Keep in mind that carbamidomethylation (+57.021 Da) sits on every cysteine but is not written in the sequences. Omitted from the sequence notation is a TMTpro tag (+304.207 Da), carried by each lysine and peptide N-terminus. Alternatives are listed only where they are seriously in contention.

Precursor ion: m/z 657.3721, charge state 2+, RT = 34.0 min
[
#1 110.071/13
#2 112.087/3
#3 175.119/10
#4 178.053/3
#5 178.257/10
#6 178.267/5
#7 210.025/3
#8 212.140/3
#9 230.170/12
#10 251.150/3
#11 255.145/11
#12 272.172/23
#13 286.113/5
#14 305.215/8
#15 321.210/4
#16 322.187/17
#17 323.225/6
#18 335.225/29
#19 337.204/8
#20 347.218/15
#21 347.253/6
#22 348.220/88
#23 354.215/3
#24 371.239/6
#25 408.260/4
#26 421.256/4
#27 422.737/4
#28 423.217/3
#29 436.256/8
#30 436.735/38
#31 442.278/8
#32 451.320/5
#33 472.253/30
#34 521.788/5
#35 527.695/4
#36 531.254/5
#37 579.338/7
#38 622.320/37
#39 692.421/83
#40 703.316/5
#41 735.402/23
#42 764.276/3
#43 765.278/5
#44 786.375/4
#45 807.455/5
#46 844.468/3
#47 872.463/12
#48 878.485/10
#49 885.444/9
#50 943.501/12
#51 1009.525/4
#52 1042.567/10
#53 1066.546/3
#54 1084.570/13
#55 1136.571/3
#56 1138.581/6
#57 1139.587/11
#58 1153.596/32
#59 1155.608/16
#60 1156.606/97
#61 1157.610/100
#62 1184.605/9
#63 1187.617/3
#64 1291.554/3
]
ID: MADLHAVPR
Certainty: 0.99
Formula: C51[13C]7H97N15[15N]2O15S; Precursor mass error: +3.8 ppm; Bond coverage: 8 of 8; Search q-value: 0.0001; Source protein: Dihydropyrimidinase-related protein 3 (Dpysl3, Q62188); Taxon: Mus musculus
Matched peaks: 692.42: y6; 436.74: b5^2+; 622.32: b3; 472.25: b6^2+; 735.40: b4; 272.17: y2; 322.19: LHA internal; 110.07: imm H; 872.46: b5; 943.50: b6; 255.15: y2-17; 878.49: y8; 175.12: y1; 1042.57: b7; 436.26: b1; 305.22: tag ion; 442.28: y4; 579.34: y5; 371.24: y3; 807.46: y7; 521.79: b7^2+; 421.26: LHAV internal; 408.26: a1; 112.09: imm R-17; 354.22: y3-17; 844.47: a5

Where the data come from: Taxon: Mus musculus. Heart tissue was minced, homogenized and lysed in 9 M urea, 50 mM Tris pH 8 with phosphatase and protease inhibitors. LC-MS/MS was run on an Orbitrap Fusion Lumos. Sample details: material: heart. Proteins were proteolysed with trypsin. For these measurements the instrument was Orbitrap Fusion Lumos and fragmentation was done by HCD.